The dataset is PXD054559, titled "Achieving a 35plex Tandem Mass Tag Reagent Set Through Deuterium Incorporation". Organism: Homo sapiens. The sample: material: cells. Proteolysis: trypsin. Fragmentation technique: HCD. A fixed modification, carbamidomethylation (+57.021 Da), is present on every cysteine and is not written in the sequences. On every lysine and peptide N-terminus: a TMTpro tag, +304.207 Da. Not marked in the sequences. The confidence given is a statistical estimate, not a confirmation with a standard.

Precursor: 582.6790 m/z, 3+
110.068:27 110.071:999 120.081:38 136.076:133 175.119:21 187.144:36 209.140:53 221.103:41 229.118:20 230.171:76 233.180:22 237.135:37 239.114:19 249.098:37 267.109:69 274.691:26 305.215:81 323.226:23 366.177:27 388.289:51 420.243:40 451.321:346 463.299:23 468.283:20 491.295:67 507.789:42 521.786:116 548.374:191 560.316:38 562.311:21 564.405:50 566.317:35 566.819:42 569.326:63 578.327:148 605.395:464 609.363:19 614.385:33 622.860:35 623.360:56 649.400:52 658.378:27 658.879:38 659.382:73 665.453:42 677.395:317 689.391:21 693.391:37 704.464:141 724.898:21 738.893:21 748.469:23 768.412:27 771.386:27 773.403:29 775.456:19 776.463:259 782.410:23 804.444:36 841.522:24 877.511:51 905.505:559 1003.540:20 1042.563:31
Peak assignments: y1 +K at 451.32 | y2 +P at 548.37 | y2^2 at 274.69 | y3 +G at 605.40 | y4 +V at 704.46 | y5 +H at 841.52 | b1 +W at 491.30 | b2 +S at 578.33 | b3 +V at 677.40 | b4 +V at 776.46 | b5 +E at 905.51 | b6 +H at 1042.56 | b6^2 at 521.79 | b2-H2O at 560.32 | b3-H2O at 659.38 | b7-H2O^2 at 562.31 | a1 at 463.30 | a3 at 649.40 | a4 at 748.47 | a5 at 877.51 | internal-HV-CO at 209.14 | internal-VE at 229.12 | internal-HV at 237.14 | internal-EH-CO at 239.11 | internal-EH-H2O at 249.10 | internal-EH at 267.11 | internal-VEH at 366.18 | immonium H at 110.07 | tag ion at 305.22
Putative IDs:
- WSVVEHVGPK [high]
Chemical formula: C69[13C]14H130N16[15N]4O20; Calculated mass: 1745.0121 Da; Error: +1.7 ppm; Intensity explained: 77%; Bond coverage: 9 of 9; Precursor neutral mass: 1745.015 Da; Order not shown by the fragments: none